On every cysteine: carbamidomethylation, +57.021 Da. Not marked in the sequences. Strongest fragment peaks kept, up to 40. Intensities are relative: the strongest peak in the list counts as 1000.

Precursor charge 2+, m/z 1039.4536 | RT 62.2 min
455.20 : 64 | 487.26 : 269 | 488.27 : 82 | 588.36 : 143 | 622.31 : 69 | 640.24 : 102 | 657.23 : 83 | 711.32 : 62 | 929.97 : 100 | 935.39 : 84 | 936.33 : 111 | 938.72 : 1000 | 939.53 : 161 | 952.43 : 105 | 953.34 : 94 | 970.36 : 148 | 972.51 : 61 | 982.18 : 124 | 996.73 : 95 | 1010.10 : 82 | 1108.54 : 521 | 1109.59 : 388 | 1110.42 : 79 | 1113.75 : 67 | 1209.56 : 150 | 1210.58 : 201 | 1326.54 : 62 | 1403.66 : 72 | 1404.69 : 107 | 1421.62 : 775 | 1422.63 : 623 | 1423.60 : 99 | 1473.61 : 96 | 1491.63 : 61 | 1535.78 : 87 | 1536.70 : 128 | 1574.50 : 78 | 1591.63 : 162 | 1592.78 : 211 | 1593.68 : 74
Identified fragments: 487.26: y4, 588.36: y5 +T, 1108.54: y9, 1209.56: y10 +T, 1421.62: y12 +PD, 711.32: y12++, 1535.78: y13 +N, 938.72: y16++ +PEN, 982.18: y17++ +S, 657.23: b6, 970.36: b9 +PDT, 1591.63: b14, 1403.66: y12-H2O, 1404.69: y12-NH3, 640.24: b6-NH3, 952.43: b9-H2O, 1326.54: b12-NH3, 1473.61: b13-NH3, 1574.50: b14-NH3, 488.27: y4 isotope, 1109.59: y9 isotope, 1422.63: y12 isotope
Top hit: DSPENNPDTPFEFTPENK
Certainty: probable
Formula: C90H128N22O35; Theoretical neutral mass: 2076.8912 Da; Mass error: +0.7 ppm; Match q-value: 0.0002; Protein match: NADH dehydrogenase [ubiquinone] flavoprotein 2, mitochondrial (NDUFV2, A0A1D5PI06); Stretches of unproven order: P3-N5, P7-D8, P10-F13, P15-K18

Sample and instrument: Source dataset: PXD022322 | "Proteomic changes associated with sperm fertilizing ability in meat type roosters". Sample origin: Gallus gallus. Sample conditions: material: spermatozoa. The enzyme used for digestion was trypsin. Data were collected on LTQ Orbitrap Velos. Fragments were measured at unit resolution, so match them within 0.5 m/z.